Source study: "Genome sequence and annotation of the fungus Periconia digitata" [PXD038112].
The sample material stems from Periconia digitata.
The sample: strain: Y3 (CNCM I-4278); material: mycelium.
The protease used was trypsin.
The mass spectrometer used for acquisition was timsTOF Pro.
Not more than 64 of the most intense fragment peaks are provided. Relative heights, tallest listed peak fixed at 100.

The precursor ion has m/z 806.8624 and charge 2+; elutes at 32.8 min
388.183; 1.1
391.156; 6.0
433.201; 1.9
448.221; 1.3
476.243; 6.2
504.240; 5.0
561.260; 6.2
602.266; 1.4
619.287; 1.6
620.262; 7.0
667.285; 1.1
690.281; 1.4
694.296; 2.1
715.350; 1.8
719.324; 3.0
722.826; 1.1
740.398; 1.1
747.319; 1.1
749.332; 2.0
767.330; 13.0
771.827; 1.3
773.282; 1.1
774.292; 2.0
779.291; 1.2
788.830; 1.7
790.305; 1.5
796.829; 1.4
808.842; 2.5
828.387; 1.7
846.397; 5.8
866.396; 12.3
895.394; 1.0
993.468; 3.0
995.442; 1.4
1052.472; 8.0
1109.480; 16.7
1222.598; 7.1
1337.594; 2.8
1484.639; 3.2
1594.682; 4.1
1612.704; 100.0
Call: AGFDLGGEVFSDNER
Conf.: 0.99
Modified residues: none
Formula: C69H101N19O26
Precursor error: -3.9 ppm
Explained intensity: 39%
Cleavages seen: 9 of 14
From protein: Kinesin-like protein (PDIGIT_LOCUS3882, A0A9W4U9I1)
Cleavage: one end was not made by the enzyme
Residues the ladder does not order: A1-G2, S11-R15
Fragment assignments: b4 at 391.16; b5 at 504.24; b6 at 561.26; y5 at 620.26; b8 at 747.32; y6-H2O at 749.33; y6 at 767.33; b9-H2O at 828.39; b9 at 846.40; y7 at 866.40; b10 at 993.47; y8 at 995.44; y9 at 1052.47; y10 at 1109.48; y12 at 1337.59; y13 at 1484.64